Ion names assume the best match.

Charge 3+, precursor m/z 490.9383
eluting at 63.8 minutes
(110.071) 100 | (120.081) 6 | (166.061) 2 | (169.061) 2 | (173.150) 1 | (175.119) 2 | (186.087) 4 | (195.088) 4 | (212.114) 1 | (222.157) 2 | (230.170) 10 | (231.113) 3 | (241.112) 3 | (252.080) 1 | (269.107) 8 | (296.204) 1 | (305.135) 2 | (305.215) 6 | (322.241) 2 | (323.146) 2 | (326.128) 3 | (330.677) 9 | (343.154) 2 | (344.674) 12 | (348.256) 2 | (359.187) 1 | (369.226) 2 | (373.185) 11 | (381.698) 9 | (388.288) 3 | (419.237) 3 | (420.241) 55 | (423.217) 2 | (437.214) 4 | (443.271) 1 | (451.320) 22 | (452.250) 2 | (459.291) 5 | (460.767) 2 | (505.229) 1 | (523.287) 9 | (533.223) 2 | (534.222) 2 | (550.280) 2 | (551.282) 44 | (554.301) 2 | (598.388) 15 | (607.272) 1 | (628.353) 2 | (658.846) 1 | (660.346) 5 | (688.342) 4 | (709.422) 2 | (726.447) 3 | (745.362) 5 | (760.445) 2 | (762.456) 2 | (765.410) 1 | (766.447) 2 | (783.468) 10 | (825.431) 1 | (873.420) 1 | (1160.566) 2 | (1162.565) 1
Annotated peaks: {"451.320": "y1", "598.388": "y2", "726.447": "y3", "783.468": "y4", "460.767": "y5²⁺", "420.241": "b1", "551.282": "b2", "688.342": "b3", "344.674": "b3²⁺", "745.362": "b4", "373.185": "b4²⁺", "873.420": "b5", "437.214": "b5²⁺", "709.422": "y3-NH3", "766.447": "y4-NH3", "452.250": "y5-NH3²⁺", "523.287": "a2", "660.346": "a3", "186.087": "int(GQ)", "195.088": "int(HG)", "241.112": "int(MH-CO)", "269.107": "int(MH)", "323.146": "int(HGQ)", "326.128": "int(MHG)", "110.071": "immonium H", "120.081": "immonium F", "305.215": "cleaved tag"}
Possible identities: {"(+304.21)-DMHGQFK(+304.21)": "confident"}
PTMs: a TMTpro tag on the N-terminus and a TMTpro tag on K7 | Monoisotopic mass: 1469.7946 Da | Error: -1.0 ppm | Intensity explained: 79% | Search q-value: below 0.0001 | Source protein: Protein transport protein Sec23A (SEC23A, Q15436) | Protein positions: 393-399 | Order not shown by the fragments: none

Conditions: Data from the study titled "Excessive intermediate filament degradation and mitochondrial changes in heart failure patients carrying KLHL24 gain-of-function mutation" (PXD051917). The specimen is from Homo sapiens. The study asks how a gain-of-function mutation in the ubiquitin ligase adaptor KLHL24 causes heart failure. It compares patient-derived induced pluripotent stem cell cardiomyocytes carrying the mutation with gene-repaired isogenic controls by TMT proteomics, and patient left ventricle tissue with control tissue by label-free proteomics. Proteins were digested with trypsin. Spectra from Orbitrap Exploris 480, fragmentation method HCD.